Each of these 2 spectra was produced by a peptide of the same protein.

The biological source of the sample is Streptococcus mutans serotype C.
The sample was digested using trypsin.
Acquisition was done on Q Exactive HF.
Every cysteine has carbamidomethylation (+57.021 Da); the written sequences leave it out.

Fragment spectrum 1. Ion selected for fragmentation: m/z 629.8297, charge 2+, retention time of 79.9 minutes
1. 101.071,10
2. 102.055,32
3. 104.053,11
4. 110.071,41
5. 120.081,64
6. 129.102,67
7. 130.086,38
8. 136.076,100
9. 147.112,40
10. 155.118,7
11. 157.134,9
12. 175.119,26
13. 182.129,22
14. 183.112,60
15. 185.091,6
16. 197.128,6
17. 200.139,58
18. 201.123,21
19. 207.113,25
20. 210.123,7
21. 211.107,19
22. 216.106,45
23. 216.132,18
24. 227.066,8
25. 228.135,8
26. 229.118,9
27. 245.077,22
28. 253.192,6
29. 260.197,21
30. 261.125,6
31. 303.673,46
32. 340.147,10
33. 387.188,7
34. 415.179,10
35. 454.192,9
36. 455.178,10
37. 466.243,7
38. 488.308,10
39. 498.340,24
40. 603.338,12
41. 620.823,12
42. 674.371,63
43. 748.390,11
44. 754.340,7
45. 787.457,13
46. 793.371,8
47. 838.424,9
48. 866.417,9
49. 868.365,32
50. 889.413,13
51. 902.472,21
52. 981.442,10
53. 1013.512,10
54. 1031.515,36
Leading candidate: QVEDIADDLLK
Assignment confidence: very strong
Fragment matches: a1 = 101.071, imm. E = 102.055, y1-H2O = 129.102, y1-NH3 = 130.086, y1 = 147.112, a2 = 200.139, b2-H2O = 210.123, b2-NH3 = 211.107, b2 = 228.135, y2 = 260.197, b3-NH3 = 340.147, internal DIAD = 415.179, b4-H2O = 454.192, b4-NH3 = 455.178, y4 = 488.308, y5 = 603.338, precursor-H2O²⁺ = 620.823, y6 = 674.371, b7-NH3 = 754.340, y7 = 787.457, b8-H2O = 868.365, y8 = 902.472, b9-H2O = 981.442, y9-H2O = 1013.512, y9 = 1031.515

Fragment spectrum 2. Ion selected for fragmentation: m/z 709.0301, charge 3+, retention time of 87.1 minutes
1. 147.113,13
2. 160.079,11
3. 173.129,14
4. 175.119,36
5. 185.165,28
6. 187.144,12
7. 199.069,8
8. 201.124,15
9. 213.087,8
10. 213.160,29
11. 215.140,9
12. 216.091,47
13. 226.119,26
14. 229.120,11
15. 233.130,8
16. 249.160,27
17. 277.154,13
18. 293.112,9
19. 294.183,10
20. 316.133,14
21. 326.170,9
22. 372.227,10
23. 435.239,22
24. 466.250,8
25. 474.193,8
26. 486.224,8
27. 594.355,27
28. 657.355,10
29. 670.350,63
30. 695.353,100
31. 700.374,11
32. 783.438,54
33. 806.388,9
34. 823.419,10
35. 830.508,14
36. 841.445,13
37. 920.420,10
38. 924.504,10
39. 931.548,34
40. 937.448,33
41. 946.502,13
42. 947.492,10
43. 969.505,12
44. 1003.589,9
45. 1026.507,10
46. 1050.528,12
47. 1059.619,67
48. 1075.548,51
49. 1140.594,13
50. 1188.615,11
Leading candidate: RGDILDIYEINQPYPYR
Assignment confidence: very strong
Fragment matches: y1 = 175.119, internal DI-CO = 201.124, internal QP = 226.119, internal DI = 229.120, internal IY-CO = 249.160, internal IY = 277.154, internal YE = 293.112, y3 = 435.239, b6 = 670.350, y5 = 695.353, b7 = 783.438, y6-NH3 = 806.388, y6 = 823.419, y7-NH3 = 920.420, y7 = 937.448, b8 = 946.502, y8 = 1050.528, b9 = 1075.548, b10 = 1188.615

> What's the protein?
Transcription-repair-coupling factor (mfd, A0AAX1K1B6).

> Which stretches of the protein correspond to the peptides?
RGDILDIYEINQPYPYR (179-195), QVEDIADDLLK (574-584).

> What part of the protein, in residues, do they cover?
Covered: 28 of 1165 residues = 2%.